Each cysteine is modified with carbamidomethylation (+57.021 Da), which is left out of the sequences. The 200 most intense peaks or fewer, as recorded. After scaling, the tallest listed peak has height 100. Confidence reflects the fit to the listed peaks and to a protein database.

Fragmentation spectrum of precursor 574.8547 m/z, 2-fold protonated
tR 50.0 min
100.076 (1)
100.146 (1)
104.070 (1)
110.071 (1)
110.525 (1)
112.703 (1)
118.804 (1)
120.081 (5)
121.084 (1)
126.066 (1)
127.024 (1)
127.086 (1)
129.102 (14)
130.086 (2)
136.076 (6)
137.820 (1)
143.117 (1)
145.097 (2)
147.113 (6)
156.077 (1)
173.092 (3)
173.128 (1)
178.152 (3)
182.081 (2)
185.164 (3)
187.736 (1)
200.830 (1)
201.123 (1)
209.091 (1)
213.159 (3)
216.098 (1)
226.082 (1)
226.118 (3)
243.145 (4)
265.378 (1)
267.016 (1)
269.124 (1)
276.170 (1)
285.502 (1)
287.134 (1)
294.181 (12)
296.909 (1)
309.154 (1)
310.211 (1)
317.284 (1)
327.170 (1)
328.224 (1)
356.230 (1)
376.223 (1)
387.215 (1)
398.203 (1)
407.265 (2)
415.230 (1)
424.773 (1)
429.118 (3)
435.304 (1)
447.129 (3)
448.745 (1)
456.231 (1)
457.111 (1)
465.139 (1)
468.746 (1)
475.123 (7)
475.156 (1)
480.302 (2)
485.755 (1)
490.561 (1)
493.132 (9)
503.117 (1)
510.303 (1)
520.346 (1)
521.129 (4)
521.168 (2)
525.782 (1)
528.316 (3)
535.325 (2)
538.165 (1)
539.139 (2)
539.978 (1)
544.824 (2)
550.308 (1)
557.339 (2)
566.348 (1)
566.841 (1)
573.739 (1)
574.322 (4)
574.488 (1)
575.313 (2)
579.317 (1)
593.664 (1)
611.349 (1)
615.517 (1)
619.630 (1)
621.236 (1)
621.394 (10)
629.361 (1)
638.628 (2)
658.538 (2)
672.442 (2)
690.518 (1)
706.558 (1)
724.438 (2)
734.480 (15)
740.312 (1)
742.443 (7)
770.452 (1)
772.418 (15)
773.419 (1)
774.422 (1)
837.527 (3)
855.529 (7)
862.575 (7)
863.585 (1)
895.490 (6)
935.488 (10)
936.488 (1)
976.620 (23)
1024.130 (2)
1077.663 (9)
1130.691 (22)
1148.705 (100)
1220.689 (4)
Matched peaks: imm F at 120.081 | imm F iso1 at 121.084 | y1-H2O at 129.102 | y1-NH3 at 130.086 | a2 at 145.097 | y1 at 147.113 | b2 at 173.092 | b3-H2O at 269.124 | y2-H2O at 276.170 | b3 at 287.134 | y2 at 294.181 | int(ITI-H2O) at 310.211 | int(ITI) at 328.224 | int(NKI) at 356.230 | b4-NH3 at 398.203 | y3 at 407.265 | b4 at 415.230 | y8-NH3 2+ at 480.302 | b5-H2O at 510.303 | y4 at 520.346 | b5 at 528.316 | precursor-NH3 2+ at 566.348 | b6-H2O at 611.349 | y5 at 621.394 | b6 at 629.361 | b7-H2O at 724.438 | y6 at 734.480 | b7 at 742.443 | b8-H2O at 837.527 | b8 at 855.529 | y7 at 862.575 | y7 iso1 at 863.585 | y8 at 976.620 | y9 at 1077.663 | precursor at 1148.705
Possible peptides:
- ATNKITIIFK, 99%
Modifications: none | Calculated mass: 1147.6965 Da | Cleavages seen: 9 of 9 | Protein: Repulsive guidance molecule B (RGMB, Q6NW40) | Organism: Homo sapiens

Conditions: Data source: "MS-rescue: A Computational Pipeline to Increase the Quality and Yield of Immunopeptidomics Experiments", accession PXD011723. Organism of origin: Homo sapiens. Experimental condition: strain: Jurkat; material: cells; health: T-cell acute lymphoblastic leukemia; treatment: lysis with Triton X-100; dose: 0.113% (w/v); detergent concentration: high relative to critical micelle concentration; extract: HLA class I immunoprecipitation (W6/32); fraction: pooled odd fractions. Measurement was carried out with no protease digestion. Recorded on Orbitrap Fusion Lumos.